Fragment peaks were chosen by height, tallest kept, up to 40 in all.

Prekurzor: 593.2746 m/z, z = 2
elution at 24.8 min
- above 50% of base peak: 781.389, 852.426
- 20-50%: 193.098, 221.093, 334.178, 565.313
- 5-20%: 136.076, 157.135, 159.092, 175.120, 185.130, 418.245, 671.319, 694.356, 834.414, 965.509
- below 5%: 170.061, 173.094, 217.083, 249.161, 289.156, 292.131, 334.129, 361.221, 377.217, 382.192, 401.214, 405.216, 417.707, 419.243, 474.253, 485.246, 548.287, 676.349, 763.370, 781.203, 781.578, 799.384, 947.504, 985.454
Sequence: AEWQGEFYR
Confidence: good
Competing matches: none in contention
PTMs: none; Monoisotopic mass: 1184.5251 Da; Bond coverage: 5 of 8; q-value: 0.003; Protein match: Radical SAM protein (C3Y92_20075, A0A4P6HQR8); Position in protein: 249-257; Neutral mass: 1184.535 Da; Order not shown by the fragments: A1-E2, G5-E6, F7-Y8
Peak identities: imm. Y = 136.076, imm. W = 159.092, a2 = 173.094, y1 = 175.120, y3 = 485.246, y5 = 671.319, y6 = 799.384, y7 = 985.454
Looks chimeric with: GYIASEFGSVR, 2+, precursor 593.31. Ions: b2 = 221.093, b3 = 334.178, y3 = 361.221, b4 = 405.216, y4 = 418.245, y5 = 565.313, y6 = 694.356, y7 = 781.389, y8 = 852.426, y9 = 965.509

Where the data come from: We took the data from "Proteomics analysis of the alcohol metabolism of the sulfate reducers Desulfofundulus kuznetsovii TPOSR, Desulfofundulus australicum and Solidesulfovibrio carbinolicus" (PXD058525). The sample: material: cells; genotype: wild type; treatment: electron donor: ethanol; dose: 20 mM; medium: sulfate basal medium with cobalt and vitamin B12; time: mid-exponential phase. enzyme=trypsin. MS instrument: Orbitrap Exploris 480 | fragmentation: HCD.